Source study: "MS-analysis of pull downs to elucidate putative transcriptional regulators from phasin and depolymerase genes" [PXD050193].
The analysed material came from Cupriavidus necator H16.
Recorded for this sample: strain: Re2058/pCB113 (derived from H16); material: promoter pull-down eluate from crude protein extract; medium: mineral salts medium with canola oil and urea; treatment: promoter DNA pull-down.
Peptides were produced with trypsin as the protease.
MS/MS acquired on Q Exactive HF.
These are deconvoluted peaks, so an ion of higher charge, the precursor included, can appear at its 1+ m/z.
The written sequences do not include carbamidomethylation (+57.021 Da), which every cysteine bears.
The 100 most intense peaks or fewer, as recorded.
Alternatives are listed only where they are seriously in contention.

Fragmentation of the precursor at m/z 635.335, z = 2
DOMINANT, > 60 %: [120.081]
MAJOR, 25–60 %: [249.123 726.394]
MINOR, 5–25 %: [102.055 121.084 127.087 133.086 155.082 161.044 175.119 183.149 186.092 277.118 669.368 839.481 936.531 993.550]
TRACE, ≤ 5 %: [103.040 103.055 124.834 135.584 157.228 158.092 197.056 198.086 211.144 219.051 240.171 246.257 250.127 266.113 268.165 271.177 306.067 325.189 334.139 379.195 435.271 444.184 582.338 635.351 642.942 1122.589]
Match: FEGPLGSFFLR [99%]
Modified residues: none
Formula: C62H88N14O15
Calculated mass: 1268.6554 Da
Intensity explained: 86%
Backbone bonds with an ion: 9 of 10
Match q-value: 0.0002
From protein: 2-Polyprenylphenol hydroxylase (H16_A3024, Q0K7C2)
Location: 196-206
Species: Cupriavidus necator
Order not shown by the fragments: F9-L10
Fragment matches: 175.119 [y1+ +R] | 435.271 [y3+ +FL] | 582.338 [y4+ +F] | 669.368 [y5+ +S] | 726.394 [y6+ +G] | 839.481 [y7+ +L] | 936.531 [y8+ +P] | 993.550 [y9+ +G] | 1122.589 [y10+ +E] | 277.118 [b2+ +FE] | 334.139 [b3+ +G] | 158.092 [y1-NH3+] | 271.177 [y2-NH3+] | 249.123 [a2+] | 127.087 [internal-GP-CO] | 155.082 [internal-GP] | 183.149 [internal-PL-CO] | 211.144 [internal-PL] | 268.165 [internal-GPL] | 325.189 [internal-GPLG] | 102.055 [Imm-E] | 120.081 [Imm-F] | 121.084 [Imm-F isotope] | 250.127 [a2+ isotope]